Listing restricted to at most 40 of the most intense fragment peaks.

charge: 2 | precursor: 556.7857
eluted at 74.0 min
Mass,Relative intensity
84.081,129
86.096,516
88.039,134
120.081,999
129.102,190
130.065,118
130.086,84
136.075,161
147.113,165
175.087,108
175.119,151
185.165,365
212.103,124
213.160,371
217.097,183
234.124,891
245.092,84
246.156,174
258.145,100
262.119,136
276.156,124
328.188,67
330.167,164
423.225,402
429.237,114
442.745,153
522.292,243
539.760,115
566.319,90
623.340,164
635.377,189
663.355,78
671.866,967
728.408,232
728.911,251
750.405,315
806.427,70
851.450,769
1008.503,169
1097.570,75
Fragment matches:
ion	m/z
y1	147.113
y2	276.156
y3	423.225
y4	522.292
y5	635.377
y6	750.405
y7	851.450
b2	262.119
y1-H2O	129.102
y1-NH3	130.086
y2-H2O	258.145
b2-NH3	245.092
a2	234.124
int IV-CO	185.165
int IV	213.160
int DIV	328.188
int TDI	330.167
int TDIV	429.237
immonium K-NH3	84.081
immonium L/I	86.096
immonium D	88.039
immonium F	120.081
Assignment: NFTDIVFEK (confidence 0.99)
Modified residues: none; Theoretical neutral mass: 1111.5550 Da; Precursor error: +1.7 ppm; Bonds covered: 7 of 8; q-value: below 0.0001; Protein match: Myosin-D (Q9XYF6); Location: 495-503; Neutral mass: 1111.557 Da; Residues whose order the peaks leave open: N1-F2

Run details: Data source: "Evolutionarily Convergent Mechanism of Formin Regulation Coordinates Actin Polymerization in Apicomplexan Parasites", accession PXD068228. The biological material was derived from Toxoplasma gondii ME49. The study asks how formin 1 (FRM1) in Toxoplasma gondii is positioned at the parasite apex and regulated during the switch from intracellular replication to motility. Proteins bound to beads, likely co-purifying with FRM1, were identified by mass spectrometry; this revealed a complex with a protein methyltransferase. Experimental condition: strain: ME49; extract: in-gel tryptic digest. Proteins were proteolysed with trypsin. Recorded on Orbitrap Eclipse.